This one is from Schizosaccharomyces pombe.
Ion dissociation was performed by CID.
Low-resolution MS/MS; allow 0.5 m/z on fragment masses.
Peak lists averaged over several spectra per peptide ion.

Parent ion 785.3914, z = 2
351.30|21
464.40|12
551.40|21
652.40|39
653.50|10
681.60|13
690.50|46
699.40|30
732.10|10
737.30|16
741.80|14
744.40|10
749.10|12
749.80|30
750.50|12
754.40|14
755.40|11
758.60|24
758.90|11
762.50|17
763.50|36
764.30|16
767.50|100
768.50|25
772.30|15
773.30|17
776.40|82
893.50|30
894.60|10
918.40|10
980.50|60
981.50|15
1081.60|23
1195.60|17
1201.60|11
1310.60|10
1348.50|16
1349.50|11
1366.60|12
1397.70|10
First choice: TASDNTSLQTSLFGK - 99%
Mods: none | Formula: C66H108N18O26 | Monoisotopic mass: 1568.7682 Da | Matched intensity: 56% | Cleavages seen: 11 of 14 | Source protein: Nucleoporin nup40 (nup40, O13838) | Location: 345-359
Annotation:
776.40,precursor-H2O^2
980.50,y9
690.50,y13-H2O^2
652.40,y6
699.40,y13^2
893.50,y8
1081.60,y10
351.30,y3
551.40,y5
1195.60,y11
773.30,b8-NH3
981.50,y9 13C
772.30,b8-H2O
1366.60,b13
464.40,y4
1201.60,b12-H2O
1397.70,y13
653.50,y6 13C
918.40,b9
1310.60,y12
894.60,y8 13C